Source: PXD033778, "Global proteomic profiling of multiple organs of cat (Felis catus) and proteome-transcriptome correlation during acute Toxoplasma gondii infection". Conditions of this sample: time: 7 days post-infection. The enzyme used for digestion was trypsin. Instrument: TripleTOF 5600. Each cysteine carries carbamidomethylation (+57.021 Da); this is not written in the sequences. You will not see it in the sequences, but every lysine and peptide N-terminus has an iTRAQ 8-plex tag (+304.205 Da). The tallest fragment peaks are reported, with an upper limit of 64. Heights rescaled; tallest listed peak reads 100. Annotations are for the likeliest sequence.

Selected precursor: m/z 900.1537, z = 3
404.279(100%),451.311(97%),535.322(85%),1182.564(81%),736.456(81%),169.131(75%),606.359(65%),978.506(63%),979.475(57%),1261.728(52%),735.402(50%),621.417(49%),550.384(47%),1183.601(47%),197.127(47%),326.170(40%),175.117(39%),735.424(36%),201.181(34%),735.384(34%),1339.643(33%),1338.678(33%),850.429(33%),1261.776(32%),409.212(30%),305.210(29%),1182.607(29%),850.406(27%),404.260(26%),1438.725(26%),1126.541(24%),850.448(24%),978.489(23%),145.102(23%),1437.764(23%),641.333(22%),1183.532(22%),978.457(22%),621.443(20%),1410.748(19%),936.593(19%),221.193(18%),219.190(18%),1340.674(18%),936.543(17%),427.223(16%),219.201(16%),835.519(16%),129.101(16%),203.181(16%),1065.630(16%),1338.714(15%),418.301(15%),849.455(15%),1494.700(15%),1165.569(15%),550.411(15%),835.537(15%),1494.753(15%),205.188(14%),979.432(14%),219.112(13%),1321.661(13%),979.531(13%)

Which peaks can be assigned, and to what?
* 404.279 = b1
* 451.311 = y1
* 535.322 = b2
* 1182.564 = b8
* 736.456 = y4
* 606.359 = b3
* 1261.728 = y9
* 735.402 = b4
* 621.417 = y3
* 550.384 = y2
* 197.127 = int. VP
* 326.170 = int. PVE
* 1338.678 = b10
* 305.210 = cleaved tag
* 978.489 = b6
* 1437.764 = b11
* 835.519 = y5
* 1065.630 = y7
* 849.455 = b5
* 1165.569 = b8-NH3
* 1321.661 = b10-NH3

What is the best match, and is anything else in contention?
VMAENEFGVGVPVETVDAVK
Probability: 99%

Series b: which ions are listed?
b1, b2, b3, b4, b5, b6, b8, b10 and b11.

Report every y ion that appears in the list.
y1, y2, y3, y4, y5, y7 and y9.